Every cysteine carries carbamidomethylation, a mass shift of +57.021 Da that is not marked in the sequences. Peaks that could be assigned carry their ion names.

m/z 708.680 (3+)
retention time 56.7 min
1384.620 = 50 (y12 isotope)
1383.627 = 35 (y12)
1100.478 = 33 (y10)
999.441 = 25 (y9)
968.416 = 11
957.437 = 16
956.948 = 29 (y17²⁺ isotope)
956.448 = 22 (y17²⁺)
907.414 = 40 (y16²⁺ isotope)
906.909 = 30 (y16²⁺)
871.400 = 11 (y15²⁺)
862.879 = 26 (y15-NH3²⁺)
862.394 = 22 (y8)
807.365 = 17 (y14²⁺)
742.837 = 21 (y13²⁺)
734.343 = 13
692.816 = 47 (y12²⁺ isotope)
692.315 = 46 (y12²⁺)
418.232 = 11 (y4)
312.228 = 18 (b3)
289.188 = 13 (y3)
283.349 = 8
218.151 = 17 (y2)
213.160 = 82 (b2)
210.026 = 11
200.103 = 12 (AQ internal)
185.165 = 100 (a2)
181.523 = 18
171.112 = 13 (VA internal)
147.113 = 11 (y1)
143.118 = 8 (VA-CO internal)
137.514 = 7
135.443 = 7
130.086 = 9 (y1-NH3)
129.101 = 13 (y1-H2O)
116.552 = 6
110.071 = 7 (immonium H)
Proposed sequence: LVVAQETPWTHEDAEEAAK [0.99]
Modified residues: none | Formula: C93H142N24O33 | Monoisotopic mass: 2123.0171 Da | Backbone bonds with an ion: 13 of 18 | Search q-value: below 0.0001 | Source protein: Bud site selection protein, putative (TGME49_226240, S8F0W2) | Protein's organism: Toxoplasma gondii | Order not fixed by the main ion series: L1-V2, P8-W9, E12-E15

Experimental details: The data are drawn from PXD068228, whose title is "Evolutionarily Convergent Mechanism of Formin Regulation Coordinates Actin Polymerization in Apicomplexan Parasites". Sampled organism(s): Toxoplasma gondii ME49. Experimental condition: strain: ME49; extract: in-gel tryptic digest. Digestion: trypsin. Source instrument: Orbitrap Eclipse.